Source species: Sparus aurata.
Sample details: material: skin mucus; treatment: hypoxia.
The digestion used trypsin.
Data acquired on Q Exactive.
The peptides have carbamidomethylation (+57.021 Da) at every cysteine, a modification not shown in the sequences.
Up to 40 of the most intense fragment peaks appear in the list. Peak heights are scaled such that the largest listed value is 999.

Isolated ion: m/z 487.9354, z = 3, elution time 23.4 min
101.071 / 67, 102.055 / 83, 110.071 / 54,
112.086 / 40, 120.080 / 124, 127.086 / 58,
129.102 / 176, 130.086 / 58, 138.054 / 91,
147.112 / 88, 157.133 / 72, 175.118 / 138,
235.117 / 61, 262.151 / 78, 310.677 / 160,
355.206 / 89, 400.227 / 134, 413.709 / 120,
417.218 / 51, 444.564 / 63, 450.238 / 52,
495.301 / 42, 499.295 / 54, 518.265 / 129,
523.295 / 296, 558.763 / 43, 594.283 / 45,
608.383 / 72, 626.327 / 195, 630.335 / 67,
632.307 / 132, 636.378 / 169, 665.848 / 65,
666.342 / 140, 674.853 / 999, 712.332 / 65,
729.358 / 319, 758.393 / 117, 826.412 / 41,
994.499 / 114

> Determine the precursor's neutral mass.
Multiplying (m/z − 1.00728) by 3 gives a neutral mass of 1460.784 Da.

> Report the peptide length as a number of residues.
Number of residues: 13.

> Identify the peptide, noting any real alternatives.
1. IPTRPAPPNTQNR (prob. 99%)

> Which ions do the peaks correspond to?
Imm-Q at 101.071, Imm-R-NH3 at 112.086, y1 at 175.118, int. PTR at 355.206, y7++ at 413.709, y3 at 417.218, y12+++ at 450.238, y4 at 518.265, int. PTRPA at 523.295, a6 at 608.383, y11++ at 626.327, y5 at 632.307, b6 at 636.378, y12-H2O++ at 665.848, y12-NH3++ at 666.342, y12++ at 674.853, y6-NH3 at 712.332, y6 at 729.358, y7 at 826.412, y9 at 994.499
Likely co-fragmented peptide: AM[+15.9949]QMVPQR, 2+, precursor 488.74. Ions: y3 at 400.227, y4 at 499.295, y5 at 630.335, y6 at 758.393